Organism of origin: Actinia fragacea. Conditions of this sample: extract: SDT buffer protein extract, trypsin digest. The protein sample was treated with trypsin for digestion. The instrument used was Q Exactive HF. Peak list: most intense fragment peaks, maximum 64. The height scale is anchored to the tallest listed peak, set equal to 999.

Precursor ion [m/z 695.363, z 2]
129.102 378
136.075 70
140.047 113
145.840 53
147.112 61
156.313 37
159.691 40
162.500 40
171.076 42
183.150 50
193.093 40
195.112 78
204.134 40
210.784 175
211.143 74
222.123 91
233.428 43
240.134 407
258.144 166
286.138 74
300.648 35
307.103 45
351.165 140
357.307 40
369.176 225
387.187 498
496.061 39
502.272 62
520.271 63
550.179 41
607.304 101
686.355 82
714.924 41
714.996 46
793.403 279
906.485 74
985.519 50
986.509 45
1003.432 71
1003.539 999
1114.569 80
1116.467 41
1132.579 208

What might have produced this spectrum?
EKEPLVSSTNTGK (99%)

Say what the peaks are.
y10 1003.539
b3 387.187
b2-H2O 240.134
y1-H2O 129.102
y8 793.403
b3-H2O 369.176
y11 1132.579
b2 258.144
y6 607.304
p-H2O 2+ 686.355
y11-H2O 1114.569
y9 906.485
internal PL 211.143
y5 520.271
y10 2+ 502.272
y1 147.112
internal PL-CO 183.150
y10-H2O 985.519
y10-NH3 986.509
y2 204.134

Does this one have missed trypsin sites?
The sequence shows 1: after K2.

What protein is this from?
Spectrin alpha chain, non-erythrocytic 1-like (LOC116308157, A0A6P8J9G7, Actinia tenebrosa), residues 805 to 817.